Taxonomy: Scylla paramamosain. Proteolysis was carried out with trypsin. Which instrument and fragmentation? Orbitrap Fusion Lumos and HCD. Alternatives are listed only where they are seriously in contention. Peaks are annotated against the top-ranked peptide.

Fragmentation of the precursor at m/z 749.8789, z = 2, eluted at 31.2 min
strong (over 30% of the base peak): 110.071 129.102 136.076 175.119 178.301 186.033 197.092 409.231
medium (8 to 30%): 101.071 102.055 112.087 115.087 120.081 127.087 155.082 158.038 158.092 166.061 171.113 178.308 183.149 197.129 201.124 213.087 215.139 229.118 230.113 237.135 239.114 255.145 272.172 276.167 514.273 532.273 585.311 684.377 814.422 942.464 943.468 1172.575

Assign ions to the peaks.
175.119 -> y1; 276.167 -> y2; 514.273 -> y4; 585.311 -> y5; 684.377 -> y6; 942.464 -> y8; 158.092 -> y1-NH3; 197.092 -> b2-H2O; 101.071 -> immonium Q; 102.055 -> immonium E; 110.071 -> immonium H; 112.087 -> immonium R-NH3; 943.468 -> y8 iso1

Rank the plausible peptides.
  (+42.01)-TALTQEEVATHTR (confident)

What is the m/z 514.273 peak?
m/z 514.273 is y4: the last 4 residues (THTR), charge 1+.

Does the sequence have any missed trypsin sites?
No, none.

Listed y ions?
y1, y2, y4, y5, y6 and y8.

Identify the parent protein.
Kinesin light chain (O3P69_013283, A0AAW0TZM4), residues 20 to 32.